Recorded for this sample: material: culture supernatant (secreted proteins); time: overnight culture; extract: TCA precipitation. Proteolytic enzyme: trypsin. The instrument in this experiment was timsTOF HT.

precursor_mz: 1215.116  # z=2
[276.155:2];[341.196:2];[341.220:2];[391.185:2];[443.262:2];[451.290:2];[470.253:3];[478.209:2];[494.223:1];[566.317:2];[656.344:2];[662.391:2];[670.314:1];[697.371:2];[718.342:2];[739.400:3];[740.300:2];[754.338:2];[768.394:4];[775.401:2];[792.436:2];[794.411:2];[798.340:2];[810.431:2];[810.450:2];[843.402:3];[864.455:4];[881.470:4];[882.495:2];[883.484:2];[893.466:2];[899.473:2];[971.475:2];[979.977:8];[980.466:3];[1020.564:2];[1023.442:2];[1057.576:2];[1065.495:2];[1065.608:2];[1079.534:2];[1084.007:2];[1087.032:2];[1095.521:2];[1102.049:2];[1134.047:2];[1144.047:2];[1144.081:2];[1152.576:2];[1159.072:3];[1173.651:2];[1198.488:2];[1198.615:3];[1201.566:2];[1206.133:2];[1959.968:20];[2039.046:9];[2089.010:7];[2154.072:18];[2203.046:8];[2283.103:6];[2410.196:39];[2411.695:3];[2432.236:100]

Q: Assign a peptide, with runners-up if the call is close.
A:
- IINEPTAAALAYGMDKNHKDQ(+0.98)K	95%

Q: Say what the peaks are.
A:
276.155: y2
341.220: b3
391.185: y3
470.253: b4
656.344: y5
718.342: y12++
739.400: b7
792.436: b8-H2O
810.431: b8
864.455: b9-NH3
881.470: b9
971.475: y18-H2O++
980.466: y18++
1065.608: b11
1201.566: y10
1959.968: y18
2039.046: b19
2089.010: y19
2154.072: b20
2203.046: y20
2283.103: b21

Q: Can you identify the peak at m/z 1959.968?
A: What appears at m/z 1959.968 is y18, namely the last 18 residues (PTAAALAYGMDKNHKDQK), charge 1+.

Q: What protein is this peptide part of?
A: Chaperone protein DnaK (dnaK, A0A3M7LBM4), residues 166 to 187.

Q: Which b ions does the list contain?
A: b3, b4, b7, b8, b9, b11, b19, b20 and b21.

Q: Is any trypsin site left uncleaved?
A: n = 2; after K16 and K19.